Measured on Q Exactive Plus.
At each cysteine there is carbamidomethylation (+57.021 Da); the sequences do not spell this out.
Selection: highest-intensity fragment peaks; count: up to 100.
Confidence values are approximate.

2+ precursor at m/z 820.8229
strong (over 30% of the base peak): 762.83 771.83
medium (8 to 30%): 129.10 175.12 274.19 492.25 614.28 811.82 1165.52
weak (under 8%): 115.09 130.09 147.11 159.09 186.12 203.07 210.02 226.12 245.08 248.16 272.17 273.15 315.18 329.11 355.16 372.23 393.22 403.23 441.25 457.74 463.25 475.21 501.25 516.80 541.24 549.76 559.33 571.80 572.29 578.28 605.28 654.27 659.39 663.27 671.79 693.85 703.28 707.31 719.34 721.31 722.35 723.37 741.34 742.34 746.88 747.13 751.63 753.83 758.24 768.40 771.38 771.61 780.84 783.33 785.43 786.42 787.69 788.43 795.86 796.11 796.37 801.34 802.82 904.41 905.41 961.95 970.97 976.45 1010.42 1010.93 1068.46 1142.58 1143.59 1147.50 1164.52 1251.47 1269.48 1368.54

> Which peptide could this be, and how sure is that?
EADEDS[Phospho]EPEREVR
Match confidence: secure, 99%
Other contenders: none in contention

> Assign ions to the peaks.
y1 = 175.12 | int DE = 245.08 | y2 = 274.19 | y6++ = 393.22 | y3 = 403.23 | y7++ = 457.74 | y8-H3PO4++ = 492.25 | y8++ = 541.24 | y9-H3PO4++ = 549.76 | y4 = 559.33 | y10-H3PO4++ = 614.28 | y10-H2O++ = 654.27 | y10++ = 663.27 | y11-H3PO4++ = 671.79 | y12-H3PO4++ = 707.31 | b7-H3PO4 = 758.24 | y6-NH3 = 768.40 | prec-H3PO4++ = 771.83 | y6 = 785.43 | y6 iso1 = 786.42 | prec-H2O++ = 811.82 | b11-H3PO4 = 1269.48 | b12-H3PO4 = 1368.54

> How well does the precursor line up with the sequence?
The computed m/z is 820.8254; the error is therefore -3.1 ppm.

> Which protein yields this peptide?
Ubiquitin carboxyl-terminal hydrolase 39 (Usp39, Q3TIX9), residues 76 to 88.

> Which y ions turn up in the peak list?
y1, y2, y3, y4, y6, y7, y8 and y10.